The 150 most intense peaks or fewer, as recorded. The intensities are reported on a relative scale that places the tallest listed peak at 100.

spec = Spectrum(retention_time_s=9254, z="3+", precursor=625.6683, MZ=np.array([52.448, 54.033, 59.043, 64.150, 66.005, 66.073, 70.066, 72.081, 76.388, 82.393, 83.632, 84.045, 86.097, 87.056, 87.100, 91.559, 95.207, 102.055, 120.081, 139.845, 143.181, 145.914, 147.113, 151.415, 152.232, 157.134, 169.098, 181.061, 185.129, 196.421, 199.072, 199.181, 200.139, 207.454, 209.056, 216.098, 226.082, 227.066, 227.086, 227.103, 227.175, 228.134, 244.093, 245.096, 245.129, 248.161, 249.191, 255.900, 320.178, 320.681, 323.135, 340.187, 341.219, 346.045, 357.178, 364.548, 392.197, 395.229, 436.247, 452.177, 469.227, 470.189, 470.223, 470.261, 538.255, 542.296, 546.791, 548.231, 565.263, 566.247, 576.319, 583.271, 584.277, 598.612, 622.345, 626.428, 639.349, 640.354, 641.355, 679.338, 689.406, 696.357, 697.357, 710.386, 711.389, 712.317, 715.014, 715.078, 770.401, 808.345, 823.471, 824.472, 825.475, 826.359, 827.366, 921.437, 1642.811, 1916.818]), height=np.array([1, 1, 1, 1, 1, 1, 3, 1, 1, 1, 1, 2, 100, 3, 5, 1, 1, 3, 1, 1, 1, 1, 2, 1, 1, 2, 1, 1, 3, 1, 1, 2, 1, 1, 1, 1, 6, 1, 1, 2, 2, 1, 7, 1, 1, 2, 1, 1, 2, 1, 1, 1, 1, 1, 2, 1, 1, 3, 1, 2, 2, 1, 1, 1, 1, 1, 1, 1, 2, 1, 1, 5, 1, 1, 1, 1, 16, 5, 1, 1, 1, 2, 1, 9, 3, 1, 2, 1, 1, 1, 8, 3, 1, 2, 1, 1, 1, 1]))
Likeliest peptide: ENPELENLLLAPFFTK
Estimated confidence: 99%
Next best: n/a
Mods: none
Theoretical neutral mass: 1873.9826 Da
Precursor error: +0.3 ppm
Bonds covered: 12 of 15
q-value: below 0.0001
Source protein: 6-phosphogluconate dehydrogenase, decarboxylating (CNAG_07561, J9VI11)
Location: 383-398
Measured neutral mass: 1873.983 Da
Order not fixed by the main ion series: E1-N2, P3-E4
Explained peaks:
70.07  imm. P
84.05  imm. E-H2O
86.10  imm. L/I
87.06  imm. N
87.10  imm. L/I isotope
102.06  a1
120.08  imm. F
147.11  y1
157.13  int(LA-CO)
169.10  int(AP)
185.13  int(LA)
199.18  int(LL-CO)
200.14  int(NL-CO)
216.10  a2
226.08  b2-H2O
227.07  b2-NH3
227.09  b2-H2O isotope
227.10  int(PE)
227.18  int(LL)
228.13  int(NL)
244.09  b2
245.10  b2 isotope
245.13  int(PF)
248.16  y2
320.18  y5++
320.68  y5++ isotope
323.14  b3-H2O
340.19  int(PEL)
341.22  int(NLL)
357.18  int(LEN)
392.20  int(PFF)
395.23  y3
452.18  b4-H2O
469.23  int(PELE)
470.19  b4
470.26  int(LENL)
542.30  y4
565.26  b5-H2O
566.25  b5-NH3
583.27  b5
584.28  b5 isotope
639.35  y5
640.35  y5 isotope
641.36  y5 2nd isotope
696.36  int(PELENL)
697.36  int(PELENL) isotope
710.39  y6
711.39  y6 isotope
712.32  b6
808.35  b7-H2O
823.47  y7
824.47  y7 isotope
825.48  y7 2nd isotope
826.36  b7
827.37  b7 isotope
921.44  b8-H2O

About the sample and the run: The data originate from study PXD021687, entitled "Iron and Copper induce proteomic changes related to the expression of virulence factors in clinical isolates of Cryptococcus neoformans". The analysed material came from Cryptococcus neoformans VNI. Sample details: strain: clinical isolate 2807 (VNI); material: cytoplasmic protein extract of yeast cells; medium: minimal medium. Proteins were digested with trypsin. Note that the instrument was Q Exactive HF.